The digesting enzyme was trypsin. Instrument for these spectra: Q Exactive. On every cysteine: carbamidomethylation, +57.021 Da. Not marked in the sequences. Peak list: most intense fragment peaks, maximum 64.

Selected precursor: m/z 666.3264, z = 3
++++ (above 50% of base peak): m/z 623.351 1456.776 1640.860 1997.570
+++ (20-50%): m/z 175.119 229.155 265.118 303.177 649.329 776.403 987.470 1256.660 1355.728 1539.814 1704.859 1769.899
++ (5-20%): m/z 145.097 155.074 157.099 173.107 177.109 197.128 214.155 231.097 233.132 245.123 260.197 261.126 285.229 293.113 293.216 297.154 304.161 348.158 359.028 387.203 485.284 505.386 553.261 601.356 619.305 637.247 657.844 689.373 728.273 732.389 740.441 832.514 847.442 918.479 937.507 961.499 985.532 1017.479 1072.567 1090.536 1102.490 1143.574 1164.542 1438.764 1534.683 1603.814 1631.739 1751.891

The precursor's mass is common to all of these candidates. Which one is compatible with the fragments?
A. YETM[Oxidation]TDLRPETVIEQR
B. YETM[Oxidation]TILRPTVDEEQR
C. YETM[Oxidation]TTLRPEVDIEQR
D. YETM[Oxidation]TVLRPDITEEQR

D, YETM[Oxidation]TVLRPDITEEQR.

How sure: firm, 99%
Ions assigned: y14-CH4SO at 1640.86, y12 at 1456.78, y14 at 1704.86, y1 at 175.12, a2 at 265.12, y10 at 1256.66, y8 at 987.47, y13-CH4SO at 1539.81, y15-CH4SO at 1769.90, y2 at 303.18, y11 at 1355.73, y13 at 1603.81, y12-H2O at 1438.76, y9 at 1143.57, b2 at 293.11, internal M[Oxidation]TV at 348.16